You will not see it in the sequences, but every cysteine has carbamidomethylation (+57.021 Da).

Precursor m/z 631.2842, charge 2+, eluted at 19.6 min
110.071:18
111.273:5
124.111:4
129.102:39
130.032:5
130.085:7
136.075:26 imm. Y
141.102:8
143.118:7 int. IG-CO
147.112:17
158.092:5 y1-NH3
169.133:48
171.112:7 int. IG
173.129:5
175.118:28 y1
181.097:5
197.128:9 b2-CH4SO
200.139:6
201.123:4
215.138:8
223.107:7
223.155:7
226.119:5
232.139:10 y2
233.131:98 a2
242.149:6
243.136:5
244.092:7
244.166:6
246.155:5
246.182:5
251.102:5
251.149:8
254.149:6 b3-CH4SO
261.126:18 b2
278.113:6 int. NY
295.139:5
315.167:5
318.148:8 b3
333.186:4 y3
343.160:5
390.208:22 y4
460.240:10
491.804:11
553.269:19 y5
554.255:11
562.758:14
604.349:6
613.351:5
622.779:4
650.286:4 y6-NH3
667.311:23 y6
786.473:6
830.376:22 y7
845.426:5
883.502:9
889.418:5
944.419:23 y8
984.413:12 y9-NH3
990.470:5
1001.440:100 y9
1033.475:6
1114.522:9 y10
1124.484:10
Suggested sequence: M(ox)IGNYNYGTGR (0.99)
Mods: oxidation on M1 | Theoretical neutral mass: 1260.5557 Da | Matched intensity: 56% | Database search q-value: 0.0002 | Order taken from the database: none

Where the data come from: Ex vivo fecal microbiota cultured with drugs; proteins trypsin-digested; label-free nanoLC-MS/MS on C18 tip column, 1 h gradient, Orbitrap Exploris 480, DDA top-15 HCD. Sample conditions: organism: human gut metagenome; material: feces (ex vivo cultured gut microbiota). Digestion: trypsin. Instrument: Orbitrap Exploris 480 (fragmentation by HCD).